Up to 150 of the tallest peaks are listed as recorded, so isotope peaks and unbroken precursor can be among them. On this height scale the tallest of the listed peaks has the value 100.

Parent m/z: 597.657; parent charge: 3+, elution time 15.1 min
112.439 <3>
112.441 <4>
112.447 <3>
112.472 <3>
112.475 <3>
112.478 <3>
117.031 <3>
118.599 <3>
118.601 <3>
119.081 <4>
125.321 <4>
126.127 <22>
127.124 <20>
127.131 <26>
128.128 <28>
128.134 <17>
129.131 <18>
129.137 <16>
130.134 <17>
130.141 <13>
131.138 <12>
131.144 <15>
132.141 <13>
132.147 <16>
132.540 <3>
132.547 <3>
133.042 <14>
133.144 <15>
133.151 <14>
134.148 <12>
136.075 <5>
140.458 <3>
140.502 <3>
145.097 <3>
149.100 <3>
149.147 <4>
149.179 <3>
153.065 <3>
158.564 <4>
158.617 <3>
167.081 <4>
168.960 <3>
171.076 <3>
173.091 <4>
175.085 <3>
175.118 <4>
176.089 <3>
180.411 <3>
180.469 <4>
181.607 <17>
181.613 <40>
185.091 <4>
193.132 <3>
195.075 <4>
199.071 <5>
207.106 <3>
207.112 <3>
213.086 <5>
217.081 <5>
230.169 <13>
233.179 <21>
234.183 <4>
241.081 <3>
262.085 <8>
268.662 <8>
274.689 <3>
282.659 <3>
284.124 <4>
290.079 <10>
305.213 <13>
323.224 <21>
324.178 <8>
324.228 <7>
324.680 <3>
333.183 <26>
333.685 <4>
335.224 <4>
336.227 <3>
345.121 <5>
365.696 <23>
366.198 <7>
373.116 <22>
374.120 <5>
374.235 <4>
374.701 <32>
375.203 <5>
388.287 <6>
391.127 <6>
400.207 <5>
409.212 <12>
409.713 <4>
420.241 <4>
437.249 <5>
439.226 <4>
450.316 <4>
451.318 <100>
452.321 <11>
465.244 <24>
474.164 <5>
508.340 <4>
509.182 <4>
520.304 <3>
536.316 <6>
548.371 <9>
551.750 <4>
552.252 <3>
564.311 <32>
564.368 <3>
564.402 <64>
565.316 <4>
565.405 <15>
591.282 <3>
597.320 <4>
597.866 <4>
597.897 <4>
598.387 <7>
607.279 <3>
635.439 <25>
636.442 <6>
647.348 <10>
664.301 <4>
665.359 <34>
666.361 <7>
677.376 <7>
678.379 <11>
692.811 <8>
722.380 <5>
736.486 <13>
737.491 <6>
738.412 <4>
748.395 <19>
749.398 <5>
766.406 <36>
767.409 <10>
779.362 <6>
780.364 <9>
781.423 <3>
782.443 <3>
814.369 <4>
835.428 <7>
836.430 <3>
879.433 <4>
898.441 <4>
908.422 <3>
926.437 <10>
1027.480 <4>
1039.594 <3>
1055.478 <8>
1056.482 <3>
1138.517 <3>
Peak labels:
451.318 → y1 +K[+304.2071]
564.402 → y2 +L
635.439 → y3 +A
736.486 → y4 +T
465.244 → b1 +[+304.2071]-C[+57.0215]
564.311 → b2 +V
665.359 → b3 +T
766.406 → b4 +T
926.437 → b5 +C[+57.0215]
1055.478 → b6 +E
647.348 → b3-H2O
748.395 → b4-H2O
908.422 → b5-H2O
1138.517 → b7-H2O
437.249 → a1
536.316 → a2
738.412 → a4
898.441 → a5
1027.480 → a6
145.097 → internal TA-CO
173.091 → internal TA
262.085 → internal TC[+57.0215]
290.079 → internal C[+57.0215]E
373.116 → internal TC[+57.0215]E-H2O
391.127 → internal TC[+57.0215]E
133.042 → C(cam) immonium
305.213 → cleaved tag
126.127 → reporter
127.124 → reporter
127.131 → reporter
128.128 → reporter
128.134 → reporter
129.131 → reporter
129.137 → reporter
130.134 → reporter
130.141 → reporter
131.138 → reporter
131.144 → reporter
132.141 → reporter
132.147 → reporter
133.144 → reporter
133.151 → reporter
134.148 → reporter
374.120 → internal TC[+57.0215]E-H2O iso1
452.321 → y1 iso1
565.316 → b2 iso1
565.405 → y2 iso1
636.442 → y3 iso1
666.361 → b3 iso1
737.491 → y4 iso1
749.398 → b4-H2O iso1
767.409 → b4 iso1
1056.482 → b6 iso1
ID: [+304.2071]-C[+57.0215]VTTC[+57.0215]ETALK[+304.2071]
Confidence: 0.99
Elemental formula: C63[13C]14H133N15[15N]4O24S2
Calculated monoisotopic mass: 1789.9563 Da
Bond coverage: 9 of 9
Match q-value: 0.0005
Taxon: Homo sapiens
Neutral mass: 1789.949 Da

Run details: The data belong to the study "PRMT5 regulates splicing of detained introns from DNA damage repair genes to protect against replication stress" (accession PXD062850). The sample was taken from Homo sapiens. Recorded for this sample: material: Merkel cell carcinoma cells. Enzyme used for proteolysis: trypsin. Acquisition: HCD on Orbitrap Eclipse.